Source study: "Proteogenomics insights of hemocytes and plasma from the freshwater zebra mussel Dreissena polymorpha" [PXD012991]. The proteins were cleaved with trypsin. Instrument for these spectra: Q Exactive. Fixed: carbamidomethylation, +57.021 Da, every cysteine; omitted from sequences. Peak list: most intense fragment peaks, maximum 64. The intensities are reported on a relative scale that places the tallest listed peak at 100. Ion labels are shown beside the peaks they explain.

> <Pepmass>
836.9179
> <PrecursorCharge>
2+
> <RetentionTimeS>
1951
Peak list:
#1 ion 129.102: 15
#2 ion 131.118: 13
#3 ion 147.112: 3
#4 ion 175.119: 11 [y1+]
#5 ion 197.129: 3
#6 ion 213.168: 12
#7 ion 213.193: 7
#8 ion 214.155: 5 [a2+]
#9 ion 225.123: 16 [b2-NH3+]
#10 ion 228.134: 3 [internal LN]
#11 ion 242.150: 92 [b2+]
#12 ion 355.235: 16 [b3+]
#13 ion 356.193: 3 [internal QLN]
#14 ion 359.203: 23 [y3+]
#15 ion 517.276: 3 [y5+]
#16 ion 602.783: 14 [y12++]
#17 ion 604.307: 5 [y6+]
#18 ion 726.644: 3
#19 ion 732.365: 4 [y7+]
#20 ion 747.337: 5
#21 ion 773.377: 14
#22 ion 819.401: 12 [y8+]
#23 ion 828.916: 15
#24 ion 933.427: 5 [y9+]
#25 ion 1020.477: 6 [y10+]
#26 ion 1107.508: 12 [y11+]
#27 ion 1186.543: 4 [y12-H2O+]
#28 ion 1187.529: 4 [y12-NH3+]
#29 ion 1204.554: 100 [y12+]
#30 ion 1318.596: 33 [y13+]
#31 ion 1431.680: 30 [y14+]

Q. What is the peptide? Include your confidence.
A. IQLNPSSNSQSGTPSR (confidence 99%)

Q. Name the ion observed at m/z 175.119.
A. The identity of the m/z 175.119 peak is y1+: the last residue (R), charge 1+.

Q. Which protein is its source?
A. RanBP2-type domain-containing protein (DPMN_052053, A0A9D4CK61), residues 196 to 211; the same sequence is also encoded elsewhere (other genes: 1).

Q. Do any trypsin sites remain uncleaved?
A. No, none.